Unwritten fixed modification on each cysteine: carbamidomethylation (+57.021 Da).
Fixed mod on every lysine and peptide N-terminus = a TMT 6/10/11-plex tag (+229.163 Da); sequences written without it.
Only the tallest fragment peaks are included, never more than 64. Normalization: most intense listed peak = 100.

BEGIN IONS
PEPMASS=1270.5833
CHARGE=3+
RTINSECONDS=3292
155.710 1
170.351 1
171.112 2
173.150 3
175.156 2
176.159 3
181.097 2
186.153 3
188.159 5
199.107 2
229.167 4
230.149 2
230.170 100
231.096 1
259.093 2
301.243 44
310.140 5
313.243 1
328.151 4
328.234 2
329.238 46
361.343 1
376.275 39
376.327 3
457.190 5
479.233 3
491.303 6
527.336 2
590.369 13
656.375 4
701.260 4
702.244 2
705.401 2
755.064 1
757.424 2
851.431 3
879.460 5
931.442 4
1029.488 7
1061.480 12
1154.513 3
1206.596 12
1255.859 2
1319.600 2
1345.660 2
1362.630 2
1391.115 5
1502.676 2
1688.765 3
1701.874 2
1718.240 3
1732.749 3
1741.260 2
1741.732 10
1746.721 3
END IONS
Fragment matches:
- y1 +K, 376.275
- y2 +D, 491.303
- y3 +V, 590.369
- y4 +D, 705.401
- y6 +SS, 879.460
- y9 +PTE, 1206.596
- y13, 1701.874
- y13(2+), 851.431
- y14(2+) +C, 931.442
- y16(2+) +ME, 1061.480
- y18(2+) +AD, 1154.513
- y22(2+), 1362.630
- y23(2+) +G, 1391.115
- y29(2+), 1741.260
- b1 +V, 329.238
- b3 +PT, 527.336
- b4 +E, 656.375
- b7 +EED, 1029.488
- b14, 1688.765
- y10-NH3, 1345.660
- y29-NH3(2+), 1732.749
- a1, 301.243
- internal PT-CO, 171.112
- internal PT-H2O, 181.097
- internal PT, 199.107
- internal TE, 231.096
- internal EE, 259.093
- internal PTE-H2O, 310.140
- internal PTE, 328.151
- internal PTEE, 457.190
- internal PTEEED, 701.260
- cleaved tag, 230.170
Interpretation: VPTEEEDGSSLEADMECPNQRPTESSDVDK [firm, 99%]
Modified residues: only the fixed ones
Mass error: -0.4 ppm
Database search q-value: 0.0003

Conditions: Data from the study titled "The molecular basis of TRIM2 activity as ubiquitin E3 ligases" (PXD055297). The study's record names Homo sapiens and Mus musculus. Sample details: method: TMT isobaric labelling, high pH reversed-phase fractionation, nanoLC-MS/MS DDA; fraction: fraction 3. Digestion was done with trypsin. The spectra were recorded with HCD fragmentation.